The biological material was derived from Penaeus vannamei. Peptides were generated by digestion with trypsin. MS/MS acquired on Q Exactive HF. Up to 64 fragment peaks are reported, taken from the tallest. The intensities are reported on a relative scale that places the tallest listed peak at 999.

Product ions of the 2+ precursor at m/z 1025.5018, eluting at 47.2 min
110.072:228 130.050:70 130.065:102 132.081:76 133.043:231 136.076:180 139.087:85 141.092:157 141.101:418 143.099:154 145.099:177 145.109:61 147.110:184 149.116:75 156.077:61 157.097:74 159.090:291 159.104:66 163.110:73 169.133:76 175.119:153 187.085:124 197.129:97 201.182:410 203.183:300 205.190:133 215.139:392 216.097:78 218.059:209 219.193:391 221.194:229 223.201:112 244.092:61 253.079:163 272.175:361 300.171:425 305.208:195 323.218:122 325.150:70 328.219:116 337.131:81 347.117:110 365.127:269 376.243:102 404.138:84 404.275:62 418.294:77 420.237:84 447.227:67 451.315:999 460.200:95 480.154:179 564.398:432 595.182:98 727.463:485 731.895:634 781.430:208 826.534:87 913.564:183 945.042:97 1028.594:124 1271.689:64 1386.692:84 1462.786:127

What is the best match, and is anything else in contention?
1) IWC(cam)GFDDQDSVYLK(itraq8), 0.99

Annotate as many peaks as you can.
- y1, 451.315
- y2, 564.398
- y3, 727.463
- y4, 826.534
- y5, 913.564
- y6, 1028.594
- y8, 1271.689
- y9, 1386.692
- b2, 300.171
- b3, 460.200
- a2, 272.175
- internal-C(cam)GF, 365.127
- internal-WC(cam)G, 404.138
- internal-C(cam)GFD, 480.154
- Imm-C(cam), 133.043
- Imm-Y, 136.076
- Imm-W, 159.090

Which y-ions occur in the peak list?
y1, y2, y3, y4, y5, y6, y8 and y9.